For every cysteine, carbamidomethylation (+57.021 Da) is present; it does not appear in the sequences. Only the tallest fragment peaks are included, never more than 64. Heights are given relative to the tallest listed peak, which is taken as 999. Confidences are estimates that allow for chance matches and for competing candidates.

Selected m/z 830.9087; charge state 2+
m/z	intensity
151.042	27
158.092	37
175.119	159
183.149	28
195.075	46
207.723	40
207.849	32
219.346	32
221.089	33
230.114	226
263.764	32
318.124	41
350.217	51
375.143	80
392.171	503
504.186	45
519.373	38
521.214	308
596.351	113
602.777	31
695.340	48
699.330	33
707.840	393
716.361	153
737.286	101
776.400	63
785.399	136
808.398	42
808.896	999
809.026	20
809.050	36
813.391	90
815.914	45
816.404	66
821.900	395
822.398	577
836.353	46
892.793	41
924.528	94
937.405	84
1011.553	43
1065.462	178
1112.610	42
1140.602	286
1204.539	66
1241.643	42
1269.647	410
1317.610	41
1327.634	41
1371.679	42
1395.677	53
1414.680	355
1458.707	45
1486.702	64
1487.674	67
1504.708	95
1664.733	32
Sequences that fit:
1) TQPLRQTVSEEGCR (almost certain)
PTMs: only the fixed ones | Elemental formula: C66H113N23O25S | Precursor error: +1.8 ppm | Bonds covered: 9 of 13 | Measured neutral mass: 1659.803 Da | Order taken from the database: T1-Q2, P3-R5, G12-C13
What each peak is:
  158.092 y1-NH3
  175.119 y1
  230.114 b2
  318.124 y2-NH3
  375.143 y3-NH3
  392.171 y3
  504.186 y4-NH3
  521.214 y4
  596.351 b5
  602.777 y10-NH3++
  707.840 y12-NH3++
  716.361 y12++
  737.286 y6
  821.900 precursor-H2O++
  822.398 precursor-NH3++
  836.353 y7
  924.528 b8
  937.405 y8
  1011.553 b9
  1065.462 y9
  1112.610 a10
  1140.602 b10
  1204.539 y10-NH3
  1241.643 a11
  1269.647 b11
  1317.610 y11-NH3
  1414.680 y12-NH3
  1458.707 a13
  1486.702 b13

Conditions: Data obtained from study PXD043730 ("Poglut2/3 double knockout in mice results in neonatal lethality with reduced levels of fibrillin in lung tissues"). Organism: Mus musculus. The proteins were cleaved with trypsin. Precursors were fragmented using HCD; instrument: Q Exactive.